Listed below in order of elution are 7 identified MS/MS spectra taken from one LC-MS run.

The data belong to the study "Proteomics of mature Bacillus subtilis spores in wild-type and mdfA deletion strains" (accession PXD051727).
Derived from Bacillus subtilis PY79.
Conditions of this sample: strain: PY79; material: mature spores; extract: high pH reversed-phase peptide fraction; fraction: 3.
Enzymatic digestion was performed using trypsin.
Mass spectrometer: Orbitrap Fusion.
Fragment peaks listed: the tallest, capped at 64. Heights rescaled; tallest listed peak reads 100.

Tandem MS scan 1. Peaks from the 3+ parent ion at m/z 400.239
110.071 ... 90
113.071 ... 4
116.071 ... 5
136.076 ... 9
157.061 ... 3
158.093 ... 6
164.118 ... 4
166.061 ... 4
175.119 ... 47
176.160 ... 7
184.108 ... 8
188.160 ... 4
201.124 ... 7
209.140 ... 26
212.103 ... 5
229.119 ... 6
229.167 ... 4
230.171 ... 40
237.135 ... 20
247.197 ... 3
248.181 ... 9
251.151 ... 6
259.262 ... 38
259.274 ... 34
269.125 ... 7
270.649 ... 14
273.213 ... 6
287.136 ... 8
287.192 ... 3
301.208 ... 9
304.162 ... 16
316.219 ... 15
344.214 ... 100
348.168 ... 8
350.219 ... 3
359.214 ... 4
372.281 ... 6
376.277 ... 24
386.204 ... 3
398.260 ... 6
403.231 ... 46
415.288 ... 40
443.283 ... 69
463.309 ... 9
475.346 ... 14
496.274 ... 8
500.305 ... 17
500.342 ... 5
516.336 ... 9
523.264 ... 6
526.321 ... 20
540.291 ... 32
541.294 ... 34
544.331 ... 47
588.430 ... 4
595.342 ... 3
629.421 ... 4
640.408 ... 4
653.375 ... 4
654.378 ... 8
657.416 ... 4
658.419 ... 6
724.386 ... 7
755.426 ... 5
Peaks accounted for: {"110.071": "Imm-H", "158.093": "y1-NH3", "175.119": "y1", "201.124": "int. VT", "209.140": "int. HV-CO", "229.119": "int. VE", "230.171": "cleaved tag", "237.135": "int. HV", "251.151": "int. IH", "270.649": "y4++", "287.136": "y2-NH3", "304.162": "y2", "316.219": "a1", "344.214": "b1", "350.219": "int. IHV", "386.204": "y3-NH3", "403.231": "y3", "415.288": "a2", "443.283": "b2", "516.336": "a3", "523.264": "y4-NH3", "526.321": "b3-H2O", "540.291": "y4", "541.294": "y4 13C", "544.331": "b3", "629.421": "a4", "653.375": "y5", "654.378": "y5 13C", "657.416": "b4", "658.419": "b4 13C"}
Sequence: [+229.1629]-NVTIHVER picked at isotope +2 [99%]
Mods: a TMT 6/10/11-plex tag on the N-terminus
Residues whose order the peaks leave open: none

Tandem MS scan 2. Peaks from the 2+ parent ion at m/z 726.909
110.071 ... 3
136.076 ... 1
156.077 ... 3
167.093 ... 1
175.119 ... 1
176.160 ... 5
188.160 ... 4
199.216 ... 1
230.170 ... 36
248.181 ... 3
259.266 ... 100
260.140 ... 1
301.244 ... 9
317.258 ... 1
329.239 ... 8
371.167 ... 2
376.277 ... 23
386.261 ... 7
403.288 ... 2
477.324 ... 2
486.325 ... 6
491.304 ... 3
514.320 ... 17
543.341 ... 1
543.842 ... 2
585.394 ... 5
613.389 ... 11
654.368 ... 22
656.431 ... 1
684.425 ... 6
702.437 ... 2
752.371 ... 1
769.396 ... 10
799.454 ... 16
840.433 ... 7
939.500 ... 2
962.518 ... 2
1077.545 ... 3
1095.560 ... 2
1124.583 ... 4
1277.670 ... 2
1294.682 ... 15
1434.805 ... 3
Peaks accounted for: {"136.076": "Imm-Y", "230.170": "cleaved tag", "301.244": "a1", "329.239": "b1", "376.277": "y1", "386.261": "b2", "486.325": "a3", "491.304": "y2", "514.320": "b3", "585.394": "a4", "613.389": "b4", "654.368": "y3", "656.431": "a5", "684.425": "b5", "752.371": "y4-NH3", "769.396": "y4", "799.454": "b6", "840.433": "y5", "939.500": "y6", "962.518": "b7", "1077.545": "b8", "1124.583": "y8"}
Sequence: [+229.1629]-VGQVAN[+0.9840]YDK[+229.1629] [99%]
Mods: a TMT 6/10/11-plex tag on the N-terminus, deamidation on N6 and a TMT 6/10/11-plex tag on K9
Residues whose order the peaks leave open: none

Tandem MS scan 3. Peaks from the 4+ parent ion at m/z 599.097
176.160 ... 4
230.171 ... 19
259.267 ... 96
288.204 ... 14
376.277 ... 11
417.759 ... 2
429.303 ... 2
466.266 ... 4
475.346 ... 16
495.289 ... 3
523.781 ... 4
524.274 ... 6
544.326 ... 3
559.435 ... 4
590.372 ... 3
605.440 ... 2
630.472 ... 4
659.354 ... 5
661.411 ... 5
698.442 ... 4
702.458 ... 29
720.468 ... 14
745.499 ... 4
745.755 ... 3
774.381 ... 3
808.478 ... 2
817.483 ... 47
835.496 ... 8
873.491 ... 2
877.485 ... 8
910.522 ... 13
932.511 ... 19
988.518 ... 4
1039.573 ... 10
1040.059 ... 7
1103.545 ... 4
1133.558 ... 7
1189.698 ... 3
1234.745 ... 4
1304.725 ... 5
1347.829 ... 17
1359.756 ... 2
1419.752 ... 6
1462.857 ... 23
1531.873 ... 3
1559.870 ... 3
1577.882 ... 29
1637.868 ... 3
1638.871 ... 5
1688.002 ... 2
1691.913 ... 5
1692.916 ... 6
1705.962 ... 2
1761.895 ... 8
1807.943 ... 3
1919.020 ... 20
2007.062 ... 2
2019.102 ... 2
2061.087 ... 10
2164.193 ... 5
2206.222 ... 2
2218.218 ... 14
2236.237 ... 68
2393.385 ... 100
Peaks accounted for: {"230.171": "cleaved tag", "376.277": "y1", "466.266": "b4++", "475.346": "y2", "523.781": "b5++", "559.435": "a1", "590.372": "y3", "661.411": "y4", "702.458": "b2", "817.483": "b3", "877.485": "y6", "1234.745": "y7", "1347.829": "y8", "1462.857": "y9", "1559.870": "y10-NH3", "1691.913": "y11", "1692.916": "y11 13C", "2393.385": "p"}
Sequence: [+229.1629]-K[+229.1629]DN[+0.9840]NDIK[+229.1629]SEADVK[+229.1629] [90%]; else [+229.1629]-K[+229.1629]DNN[+0.9840]DIK[+229.1629]SEADVK[+229.1629] [5%]
Mods: a TMT 6/10/11-plex tag on the N-terminus, a TMT 6/10/11-plex tag on K1, deamidation on N3, a TMT 6/10/11-plex tag on K7 and a TMT 6/10/11-plex tag on K13
Residues whose order the peaks leave open: K1-D2, S8-E9

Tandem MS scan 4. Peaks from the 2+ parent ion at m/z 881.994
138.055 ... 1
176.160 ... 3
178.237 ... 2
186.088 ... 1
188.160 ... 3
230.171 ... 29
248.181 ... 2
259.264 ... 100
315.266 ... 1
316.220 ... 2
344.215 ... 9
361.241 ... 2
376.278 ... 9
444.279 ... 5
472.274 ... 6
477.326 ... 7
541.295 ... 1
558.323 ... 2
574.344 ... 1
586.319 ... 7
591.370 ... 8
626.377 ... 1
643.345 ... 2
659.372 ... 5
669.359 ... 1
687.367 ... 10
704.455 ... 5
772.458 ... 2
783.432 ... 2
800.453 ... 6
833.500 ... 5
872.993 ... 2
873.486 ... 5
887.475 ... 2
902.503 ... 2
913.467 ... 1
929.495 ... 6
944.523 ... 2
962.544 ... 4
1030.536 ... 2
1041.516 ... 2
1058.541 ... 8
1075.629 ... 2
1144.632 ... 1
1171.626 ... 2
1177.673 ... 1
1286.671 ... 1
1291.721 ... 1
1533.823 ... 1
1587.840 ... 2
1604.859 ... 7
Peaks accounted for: {"230.171": "cleaved tag", "316.220": "a1", "344.215": "b1", "376.278": "y1", "444.279": "a2", "472.274": "b2", "477.326": "y2", "558.323": "a3", "574.344": "y3-NH3", "586.319": "b3", "591.370": "y3", "659.372": "a4", "669.359": "b4-H2O", "687.367": "b4", "704.455": "y4", "772.458": "a5", "783.432": "b5-NH3", "800.453": "b5", "833.500": "y5", "929.495": "b6", "944.523": "y6-H2O", "962.544": "y6", "1041.516": "b7-NH3", "1058.541": "b7", "1075.629": "y7", "1171.626": "b8"}
Sequence: [+229.1629]-NQNTIEEINTK[+229.1629] picked at isotope +1 [99%]
Mods: a TMT 6/10/11-plex tag on the N-terminus and a TMT 6/10/11-plex tag on K11
Residues whose order the peaks leave open: none

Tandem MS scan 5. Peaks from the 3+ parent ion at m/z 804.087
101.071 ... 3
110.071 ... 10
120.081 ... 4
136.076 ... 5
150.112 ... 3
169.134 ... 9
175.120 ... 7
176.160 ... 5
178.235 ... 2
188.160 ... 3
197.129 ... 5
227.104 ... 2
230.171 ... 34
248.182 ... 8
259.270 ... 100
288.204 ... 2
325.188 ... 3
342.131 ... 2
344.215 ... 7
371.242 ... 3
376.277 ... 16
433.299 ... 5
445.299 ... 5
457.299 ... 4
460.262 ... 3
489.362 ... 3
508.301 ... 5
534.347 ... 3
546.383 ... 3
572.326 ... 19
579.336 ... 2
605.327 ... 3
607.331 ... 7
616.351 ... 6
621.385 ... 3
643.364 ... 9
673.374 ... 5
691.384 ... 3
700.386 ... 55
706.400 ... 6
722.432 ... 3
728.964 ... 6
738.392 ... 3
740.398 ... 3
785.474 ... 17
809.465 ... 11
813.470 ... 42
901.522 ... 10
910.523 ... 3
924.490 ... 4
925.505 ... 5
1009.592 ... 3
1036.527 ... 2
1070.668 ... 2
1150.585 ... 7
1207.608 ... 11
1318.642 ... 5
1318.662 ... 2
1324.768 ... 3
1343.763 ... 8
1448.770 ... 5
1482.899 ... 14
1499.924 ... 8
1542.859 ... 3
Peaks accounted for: {"101.071": "Imm-Q", "110.071": "Imm-H", "175.120": "y1", "230.171": "cleaved tag", "288.204": "y2", "325.188": "int. PVQ", "342.131": "int. PED", "344.215": "b1", "371.242": "y3-CH4SO", "457.299": "b2", "508.301": "y4-CH4SO", "572.326": "b3", "621.385": "y5-CH4SO", "643.364": "b4", "700.386": "b5", "722.432": "y6-CH4SO", "785.474": "a6", "809.465": "y7-CH4SO", "813.470": "b6", "910.523": "b7", "924.490": "y8-CH4SO", "1009.592": "b8", "1150.585": "y10-CH4SO", "1207.608": "y11-CH4SO"}
Sequence: [+229.1629]-NLDAGLPVQGPEDSTLHM[+15.9949]IR picked at isotope +2 [95%]
Mods: a TMT 6/10/11-plex tag on the N-terminus and oxidation on M18
Residues whose order the peaks leave open: Q9-M18

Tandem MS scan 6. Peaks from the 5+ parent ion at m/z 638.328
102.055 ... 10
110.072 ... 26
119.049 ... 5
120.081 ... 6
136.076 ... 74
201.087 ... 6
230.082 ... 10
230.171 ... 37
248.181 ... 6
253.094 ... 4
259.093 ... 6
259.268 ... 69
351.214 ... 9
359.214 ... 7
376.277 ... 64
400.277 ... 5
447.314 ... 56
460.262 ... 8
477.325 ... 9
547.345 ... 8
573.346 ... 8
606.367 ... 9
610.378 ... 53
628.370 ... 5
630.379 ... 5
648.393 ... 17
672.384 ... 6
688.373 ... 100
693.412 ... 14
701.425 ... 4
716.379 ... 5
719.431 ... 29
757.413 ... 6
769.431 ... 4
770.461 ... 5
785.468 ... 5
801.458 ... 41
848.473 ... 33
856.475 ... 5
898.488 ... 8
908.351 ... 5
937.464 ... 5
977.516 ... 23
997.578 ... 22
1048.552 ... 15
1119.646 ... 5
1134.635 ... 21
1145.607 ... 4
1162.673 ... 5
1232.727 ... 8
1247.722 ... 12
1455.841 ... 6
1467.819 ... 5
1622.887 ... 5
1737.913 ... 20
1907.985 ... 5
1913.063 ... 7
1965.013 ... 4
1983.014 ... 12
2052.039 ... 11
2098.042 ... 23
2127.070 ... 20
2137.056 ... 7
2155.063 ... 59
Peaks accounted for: {"102.055": "Imm-E", "110.072": "Imm-H", "136.076": "Imm-Y", "230.171": "cleaved tag", "253.094": "int. HD", "359.214": "b1", "376.277": "y1", "447.314": "y2", "460.262": "b2", "573.346": "b3", "610.378": "y3", "688.373": "b4", "693.412": "y4-CH4SO", "757.413": "y4", "801.458": "b5", "856.475": "y5-CH4SO", "997.578": "b7", "1134.635": "b8", "1247.722": "b9", "1467.819": "b11-H2O", "1622.887": "b12", "1737.913": "b13", "1907.985": "b15-H2O", "1965.013": "b16-H2O", "1983.014": "b16", "2098.042": "b17", "2127.070": "a18", "2137.056": "b18-H2O", "2155.063": "b18"}
Sequence: [+229.1629]-ETIDIPVHLHTHDTSGN[+0.9840]GIYM[+15.9949]YAK[+229.1629] [85%]
Mods: a TMT 6/10/11-plex tag on the N-terminus, deamidation on N17, oxidation on M21 and a TMT 6/10/11-plex tag on K24
Residues whose order the peaks leave open: P6-V7, H10-H12, T14-G16, I19-Y20

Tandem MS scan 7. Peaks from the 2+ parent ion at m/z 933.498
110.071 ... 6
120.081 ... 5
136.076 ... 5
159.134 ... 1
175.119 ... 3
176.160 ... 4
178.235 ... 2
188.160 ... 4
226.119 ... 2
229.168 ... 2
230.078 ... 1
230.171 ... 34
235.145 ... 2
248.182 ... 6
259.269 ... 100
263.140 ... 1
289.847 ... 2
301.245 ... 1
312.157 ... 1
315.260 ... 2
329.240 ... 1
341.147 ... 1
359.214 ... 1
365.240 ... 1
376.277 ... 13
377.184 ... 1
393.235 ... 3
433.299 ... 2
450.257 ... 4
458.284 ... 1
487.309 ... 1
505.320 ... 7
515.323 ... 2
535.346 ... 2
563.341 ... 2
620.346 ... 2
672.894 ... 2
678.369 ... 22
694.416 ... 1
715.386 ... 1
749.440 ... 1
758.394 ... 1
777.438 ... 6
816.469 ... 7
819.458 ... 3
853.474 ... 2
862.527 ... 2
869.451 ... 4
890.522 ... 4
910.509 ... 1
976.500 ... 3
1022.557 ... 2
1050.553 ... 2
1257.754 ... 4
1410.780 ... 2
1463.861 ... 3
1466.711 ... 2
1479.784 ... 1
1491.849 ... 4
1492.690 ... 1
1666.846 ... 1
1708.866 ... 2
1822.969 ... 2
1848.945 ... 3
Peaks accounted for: {"136.076": "Imm-Y", "230.171": "cleaved tag", "312.157": "int. PVD", "365.240": "a1", "376.277": "y1", "393.235": "b1", "450.257": "b2", "487.309": "y2-H2O", "505.320": "y2", "535.346": "a3", "563.341": "b3", "620.346": "y3", "678.369": "b4", "749.440": "a5", "777.438": "b5", "816.469": "y5", "862.527": "a6", "890.522": "b6", "976.500": "y6", "1022.557": "a7", "1050.553": "b7"}
Sequence: [+229.1629]-YGLDVLC[+57.0215]PVDEK[+229.1629] [90%]
Mods: a TMT 6/10/11-plex tag on the N-terminus, carbamidomethylation on C7 and a TMT 6/10/11-plex tag on K12
Residues whose order the peaks leave open: P8-V9